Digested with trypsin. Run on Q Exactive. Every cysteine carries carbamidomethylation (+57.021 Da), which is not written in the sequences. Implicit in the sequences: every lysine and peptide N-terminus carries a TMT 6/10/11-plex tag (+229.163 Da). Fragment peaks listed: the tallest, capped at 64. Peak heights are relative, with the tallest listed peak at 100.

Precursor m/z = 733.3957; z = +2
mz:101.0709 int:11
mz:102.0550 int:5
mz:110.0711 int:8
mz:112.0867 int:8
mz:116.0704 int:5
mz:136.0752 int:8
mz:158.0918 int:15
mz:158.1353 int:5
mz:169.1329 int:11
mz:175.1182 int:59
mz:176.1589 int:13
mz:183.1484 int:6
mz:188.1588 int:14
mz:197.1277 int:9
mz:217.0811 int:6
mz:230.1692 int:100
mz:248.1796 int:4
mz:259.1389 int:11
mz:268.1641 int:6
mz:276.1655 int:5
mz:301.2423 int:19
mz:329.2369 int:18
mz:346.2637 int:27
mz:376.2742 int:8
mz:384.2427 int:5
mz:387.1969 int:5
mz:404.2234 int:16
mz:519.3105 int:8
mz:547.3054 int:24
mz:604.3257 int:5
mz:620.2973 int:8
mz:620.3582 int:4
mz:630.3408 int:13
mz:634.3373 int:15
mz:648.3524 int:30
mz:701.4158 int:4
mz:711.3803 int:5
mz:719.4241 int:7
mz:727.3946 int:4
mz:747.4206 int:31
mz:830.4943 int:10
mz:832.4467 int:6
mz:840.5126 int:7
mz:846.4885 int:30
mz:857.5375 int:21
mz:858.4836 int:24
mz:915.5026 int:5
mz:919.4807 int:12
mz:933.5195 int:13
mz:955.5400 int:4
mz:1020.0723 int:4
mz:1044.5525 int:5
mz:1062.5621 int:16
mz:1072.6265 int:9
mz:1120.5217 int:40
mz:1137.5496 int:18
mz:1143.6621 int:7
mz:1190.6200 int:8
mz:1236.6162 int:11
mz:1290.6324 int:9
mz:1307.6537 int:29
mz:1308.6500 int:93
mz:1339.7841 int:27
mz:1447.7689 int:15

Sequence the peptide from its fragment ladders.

With m/z 733.3957 and charge 2+, the precursor has a neutral mass of 1464.777 Da.

y ladder from the C-terminus, baseline water + proton = 19.018:
y1 175.1182: +156.1004 = R
y2 276.1655: +101.0473 = T
y3 404.2234: +128.0579 = Q
y5 620.2973: +216.0739 = a gap that could be D + T, or E + S
y7 832.4467: +212.1494 = a gap that could be L/I + V
y8 919.4807: +87.0340 = S
y 1137.5496: +218.0689 = a gap that could be A + M(+15.99), or M + S
Remaining mass between the last y ion and MH+: 328.23 = V with the terminal +229.16

Stepping through the b ions from the N-terminus, beginning from a proton (1.007):
b1 329.2369: +328.2296 = V with the terminal +229.16
b 547.3054: +218.0685 = a gap that could be A + M(+15.99), or M + S
b 634.3373: +87.0319 = S
b 747.4206: +113.0833 = L/I
b 846.4885: +99.0679 = V
b 933.5195: +87.0310 = S
b 1062.5621: +129.0426 = E
b 1190.6200: +128.0579 = Q
From the last b ion to the whole peptide (MH+ - H2O): 257.15 = a gap that could be R + T

These singly charged ions give only part of the sequence: V[218.0685 Da]SLVSEQTR. Any L could be I.

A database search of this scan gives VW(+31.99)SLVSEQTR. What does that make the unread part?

218.0685: W(+31.99), 218.069 by calculation
The peptide's calculated mass is 1464.778 Da.

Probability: 90%
Fragment matches:
Imm-Q: 101.0709
Imm-E: 102.0550
Imm-R-NH3: 112.0867
y1-NH3: 158.0918
y1: 175.1182
cleaved tag: 230.1692
y2-NH3: 259.1389
y2: 276.1655
a1: 301.2423
b1: 329.2369
y3-NH3: 387.1969
y3: 404.2234
a2: 519.3105
b2: 547.3054
y5: 620.2973
b3: 634.3373
a4: 719.4241
b4: 747.4206
y7: 832.4467
b5: 846.4885
b6-H2O: 915.5026
y8: 919.4807
b6: 933.5195
b7-H2O: 1044.5525
b7: 1062.5621
y9-NH3: 1120.5217
y9: 1137.5496
b8: 1190.6200